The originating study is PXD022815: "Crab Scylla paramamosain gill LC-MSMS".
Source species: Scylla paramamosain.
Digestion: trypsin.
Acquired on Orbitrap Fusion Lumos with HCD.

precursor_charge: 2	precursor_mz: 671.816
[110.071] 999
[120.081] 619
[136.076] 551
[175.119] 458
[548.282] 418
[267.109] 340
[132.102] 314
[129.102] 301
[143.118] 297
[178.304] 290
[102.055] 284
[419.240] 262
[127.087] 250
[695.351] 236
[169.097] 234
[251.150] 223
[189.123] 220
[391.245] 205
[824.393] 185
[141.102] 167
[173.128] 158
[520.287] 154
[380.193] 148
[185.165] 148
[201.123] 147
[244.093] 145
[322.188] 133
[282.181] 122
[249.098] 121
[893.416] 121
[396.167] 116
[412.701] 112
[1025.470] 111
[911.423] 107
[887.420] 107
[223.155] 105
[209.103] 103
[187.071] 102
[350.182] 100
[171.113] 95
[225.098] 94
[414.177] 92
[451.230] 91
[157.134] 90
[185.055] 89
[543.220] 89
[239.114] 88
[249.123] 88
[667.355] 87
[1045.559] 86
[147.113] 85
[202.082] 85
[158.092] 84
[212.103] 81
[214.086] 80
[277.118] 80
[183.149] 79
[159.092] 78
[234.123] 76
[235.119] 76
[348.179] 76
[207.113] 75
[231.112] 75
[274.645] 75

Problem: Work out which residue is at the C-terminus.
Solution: L/I, that is, leucine or isoleucine.

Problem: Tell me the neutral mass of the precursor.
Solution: By the relation M = (m/z − 1.00728) × 2, M is 1341.617 Da.

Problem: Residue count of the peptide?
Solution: Number of residues: 12.

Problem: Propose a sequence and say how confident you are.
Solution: PALHEFESNEGL 99%

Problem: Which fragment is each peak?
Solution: 132.102 (y1) | 189.123 (y2) | 169.097 (b2) | 282.181 (b3) | 419.240 (b4) | 548.282 (b5) | 695.351 (b6) | 348.179 (b6++) | 824.393 (b7) | 412.701 (b7++) | 911.423 (b8) | 1025.470 (b9) | 171.113 (y2-H2O) | 893.416 (b8-H2O) | 141.102 (a2) | 391.245 (a4) | 520.287 (a5) | 667.355 (a6) | 322.188 (int. ALH) | 380.193 (int. LHE) | 396.167 (int. HEF-H2O) | 414.177 (int. HEF) | 451.230 (int. ALHE) | 543.220 (int. HEFE) | 102.055 (E immonium) | 110.071 (H immonium) | 120.081 (F immonium)

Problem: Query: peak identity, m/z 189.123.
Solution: m/z 189.123 = y2; the last 2 residues (GL), charge 1+.